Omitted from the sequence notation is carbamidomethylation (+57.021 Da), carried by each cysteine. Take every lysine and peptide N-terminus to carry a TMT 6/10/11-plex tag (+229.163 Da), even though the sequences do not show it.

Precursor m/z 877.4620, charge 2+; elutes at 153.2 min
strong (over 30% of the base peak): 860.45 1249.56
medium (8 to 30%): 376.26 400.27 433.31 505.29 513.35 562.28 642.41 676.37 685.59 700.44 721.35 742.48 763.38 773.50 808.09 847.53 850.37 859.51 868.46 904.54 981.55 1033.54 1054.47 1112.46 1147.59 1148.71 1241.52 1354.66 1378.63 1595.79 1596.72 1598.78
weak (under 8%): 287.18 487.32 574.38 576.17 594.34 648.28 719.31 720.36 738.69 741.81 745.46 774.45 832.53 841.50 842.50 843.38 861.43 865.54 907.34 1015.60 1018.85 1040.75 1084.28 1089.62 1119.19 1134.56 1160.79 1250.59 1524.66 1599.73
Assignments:
ion	m/z
y1	376.26
y2	505.29
y4	721.35
y5	850.37
y6	981.55
y7	1112.46
y8	1241.52
y9	1354.66
b1	287.18
b2	400.27
b3	513.35
b4	642.41
b5	773.50
b6	904.54
b7	1033.54
b8	1134.56
b9	1249.56
b10	1378.63
y2-H2O	487.32
y5-H2O	832.53
b7-H2O	1015.60
a5	745.46
precursor-H2O^2	868.46
b5 M+1	774.45
b9 M+1	1250.59
Top hit: GLLEMMETDEK 99%
Molecular formula: C69[13C]8H130N14[15N]2O25S2; Mass error: +2.9 ppm; Share of listed intensity explained: 42%; Bond coverage: 10 of 10; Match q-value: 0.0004; Source protein: Liprin-beta-1 (PPFIBP1, Q86W92); Species: Homo sapiens; Residues the ladder does not order: none

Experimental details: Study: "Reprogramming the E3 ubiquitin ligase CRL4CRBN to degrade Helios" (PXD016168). Sample from Homo sapiens. The sample: run type: fraction series; strain: Jurkat; material: cells; health: T-cell acute lymphoblastic leukemia cell line; time: 4 hours; tmt channels: vehicle (DMSO) x3, ALV1 1 µM, ALV2 1 µM; fraction: 2. Enzyme: trypsin. Peptides were fragmented with CID and the spectra were recorded on Orbitrap Fusion Lumos. MS2 resolution: low (0.5 m/z tolerance).